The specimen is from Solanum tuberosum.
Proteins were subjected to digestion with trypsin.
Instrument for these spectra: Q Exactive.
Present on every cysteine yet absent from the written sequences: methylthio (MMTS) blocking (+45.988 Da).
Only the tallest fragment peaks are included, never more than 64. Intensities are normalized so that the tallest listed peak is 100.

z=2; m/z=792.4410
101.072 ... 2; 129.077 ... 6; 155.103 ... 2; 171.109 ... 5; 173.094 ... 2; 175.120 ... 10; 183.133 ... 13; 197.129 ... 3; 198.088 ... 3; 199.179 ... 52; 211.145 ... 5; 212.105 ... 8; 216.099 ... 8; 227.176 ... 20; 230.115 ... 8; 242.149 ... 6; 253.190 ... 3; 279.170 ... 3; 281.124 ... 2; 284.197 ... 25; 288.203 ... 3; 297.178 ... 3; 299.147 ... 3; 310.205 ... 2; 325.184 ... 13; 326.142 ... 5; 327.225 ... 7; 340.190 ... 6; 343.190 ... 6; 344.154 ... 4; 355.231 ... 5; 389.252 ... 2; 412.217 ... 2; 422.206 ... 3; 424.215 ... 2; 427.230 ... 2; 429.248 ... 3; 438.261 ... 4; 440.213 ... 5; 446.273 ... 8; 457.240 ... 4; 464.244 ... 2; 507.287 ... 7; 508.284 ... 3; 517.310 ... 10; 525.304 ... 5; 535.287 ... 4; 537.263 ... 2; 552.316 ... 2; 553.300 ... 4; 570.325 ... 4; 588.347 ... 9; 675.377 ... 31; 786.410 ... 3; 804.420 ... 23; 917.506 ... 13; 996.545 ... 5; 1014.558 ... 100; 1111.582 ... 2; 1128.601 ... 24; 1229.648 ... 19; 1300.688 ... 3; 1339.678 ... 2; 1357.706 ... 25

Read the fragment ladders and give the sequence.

The precursor sits at m/z 792.4410 with charge 2+, so the neutral mass is 1582.867 Da.

y-ion ladder, read starting at the C-terminus, from H2O plus a proton (19.018):
y1 175.120: +156.102 = R
y2 288.203: +113.083 = L/I
y3 389.252: +101.049 = T
y4 446.273: +57.021 = G
y5 517.310: +71.037 = A
y6 588.347: +71.037 = A
y7 675.377: +87.030 = S
y8 804.420: +129.043 = E
y9 917.506: +113.086 = L/I
y10 1014.558: +97.052 = P
y11 1128.601: +114.043 = N
y12 1229.648: +101.047 = T
y13 1300.688: +71.040 = A
y14 1357.706: +57.018 = G
MH+ minus the last y ion: 226.17 = a mass that would fit L/I + L/I

With a proton (1.007) as the starting point, the b ladder from the N-terminus reads:
b2 227.176: +226.169 = a mass that would fit L/I + L/I
b3 284.197: +57.021 = G
b4 355.231: +71.034 = A
b6 570.325: +215.094 = a gap that may be N + T, or Q + S (this step gives no order)
b 996.545: +426.220 = an unresolved gap

These singly charged ions give only part of the sequence: <226.169>GATNPLESAAGTLR. L stands for leucine or isoleucine, which have the same mass.

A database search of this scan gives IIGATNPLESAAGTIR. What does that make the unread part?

226.169: II, 226.168 by calculation
Its calculated mass is 1582.868 Da, and the precursor gives 1582.867.

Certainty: very strong
Peak labels:
- 173.094: internal-AT
- 175.120: y1
- 198.088: internal-TN-H2O
- 199.179: a2
- 211.145: internal-PL
- 212.105: internal-NP
- 216.099: internal-TN
- 227.176: b2
- 230.115: internal-GAT
- 242.149: internal-IGA
- 284.197: b3
- 288.203: y2
- 340.190: internal-PLE
- 344.154: internal-GATN
- 355.231: b4
- 389.252: y3
- 429.248: y4-NH3
- 446.273: y4
- 517.310: y5
- 552.316: b6-H2O
- 553.300: b6-NH3
- 570.325: b6
- 588.347: y6
- 675.377: y7
- 786.410: y8-H2O
- 804.420: y8
- 917.506: y9
- 996.545: b10
- 1014.558: y10
- 1111.582: y11-NH3
- 1128.601: y11
- 1229.648: y12
- 1300.688: y13
- 1357.706: y14